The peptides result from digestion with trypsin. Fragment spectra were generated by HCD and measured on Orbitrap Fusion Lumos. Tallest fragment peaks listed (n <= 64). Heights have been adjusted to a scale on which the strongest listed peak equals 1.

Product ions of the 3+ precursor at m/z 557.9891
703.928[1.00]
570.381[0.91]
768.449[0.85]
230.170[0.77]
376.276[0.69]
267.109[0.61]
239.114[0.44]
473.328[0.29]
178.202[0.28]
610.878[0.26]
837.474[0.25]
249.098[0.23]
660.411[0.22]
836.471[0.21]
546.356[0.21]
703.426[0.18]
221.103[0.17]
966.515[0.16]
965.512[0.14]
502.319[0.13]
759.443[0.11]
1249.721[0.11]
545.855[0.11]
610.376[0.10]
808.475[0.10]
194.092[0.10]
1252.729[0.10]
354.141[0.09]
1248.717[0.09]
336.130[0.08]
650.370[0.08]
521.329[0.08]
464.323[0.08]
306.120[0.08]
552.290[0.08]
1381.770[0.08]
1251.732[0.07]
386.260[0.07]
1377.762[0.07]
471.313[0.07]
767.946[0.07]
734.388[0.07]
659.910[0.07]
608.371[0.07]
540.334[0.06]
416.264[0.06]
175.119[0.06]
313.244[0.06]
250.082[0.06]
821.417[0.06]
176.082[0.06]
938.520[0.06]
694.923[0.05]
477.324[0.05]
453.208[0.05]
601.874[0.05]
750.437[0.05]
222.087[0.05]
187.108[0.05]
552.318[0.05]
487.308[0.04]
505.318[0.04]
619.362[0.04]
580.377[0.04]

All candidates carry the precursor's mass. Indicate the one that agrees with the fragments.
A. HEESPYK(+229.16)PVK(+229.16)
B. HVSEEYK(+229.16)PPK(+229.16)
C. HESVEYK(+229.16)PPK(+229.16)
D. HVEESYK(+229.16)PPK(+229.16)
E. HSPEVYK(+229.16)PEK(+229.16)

Which one? C, HESVEYK(+229.16)PPK(+229.16).

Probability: 99%
What each peak is:
intact tag: 230.170
a2: 239.114
b2-H2O: 249.098
b2: 267.109
b3-H2O: 336.130
b3: 354.141
y1: 376.276
b4: 453.208
y4++: 464.323
y2: 473.328
y5++: 545.855
y3: 570.381
y6++: 610.376
internal-EYK(+229.16): 650.370
y7++: 659.910
y8++: 703.426
y9++: 767.946